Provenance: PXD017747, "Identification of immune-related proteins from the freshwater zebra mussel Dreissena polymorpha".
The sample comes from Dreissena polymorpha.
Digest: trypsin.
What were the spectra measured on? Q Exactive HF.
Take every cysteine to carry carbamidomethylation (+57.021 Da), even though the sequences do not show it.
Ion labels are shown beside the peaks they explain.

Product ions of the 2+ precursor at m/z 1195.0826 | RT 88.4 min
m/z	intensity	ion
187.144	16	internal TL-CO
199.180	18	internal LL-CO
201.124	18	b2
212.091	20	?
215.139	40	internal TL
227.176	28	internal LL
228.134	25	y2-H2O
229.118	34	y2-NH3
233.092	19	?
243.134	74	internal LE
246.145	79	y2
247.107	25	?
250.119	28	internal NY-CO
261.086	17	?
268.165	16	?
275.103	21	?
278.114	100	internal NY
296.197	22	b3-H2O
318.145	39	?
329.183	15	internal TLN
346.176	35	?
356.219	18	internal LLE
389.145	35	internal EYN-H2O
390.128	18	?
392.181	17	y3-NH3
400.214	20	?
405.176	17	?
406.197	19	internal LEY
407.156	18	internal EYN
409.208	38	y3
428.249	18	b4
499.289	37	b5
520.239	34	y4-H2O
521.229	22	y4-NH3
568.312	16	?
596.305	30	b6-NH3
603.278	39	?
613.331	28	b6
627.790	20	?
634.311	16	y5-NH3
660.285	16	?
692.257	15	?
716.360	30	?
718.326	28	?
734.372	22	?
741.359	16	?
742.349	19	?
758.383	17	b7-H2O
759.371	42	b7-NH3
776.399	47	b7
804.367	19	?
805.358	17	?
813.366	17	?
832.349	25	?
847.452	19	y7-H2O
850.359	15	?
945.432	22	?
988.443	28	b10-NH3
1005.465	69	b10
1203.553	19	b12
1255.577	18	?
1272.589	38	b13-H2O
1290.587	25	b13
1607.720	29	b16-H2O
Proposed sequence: VTLNANYGGDPTSYATLLEYNI - 90%
Modifications: none
Chemical formula: C107H161N25O37
Calculated mass: 2388.1485 Da
Intensity explained: 66%
Backbone bonds with an ion: 10 of 21
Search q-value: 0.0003
Taxon: Dreissena polymorpha
Neutral mass: 2388.151 Da
Order not fixed by the main ion series: V1-T2, L3-N4, G8-D10, P11-T12, Y14-E19, N21-I22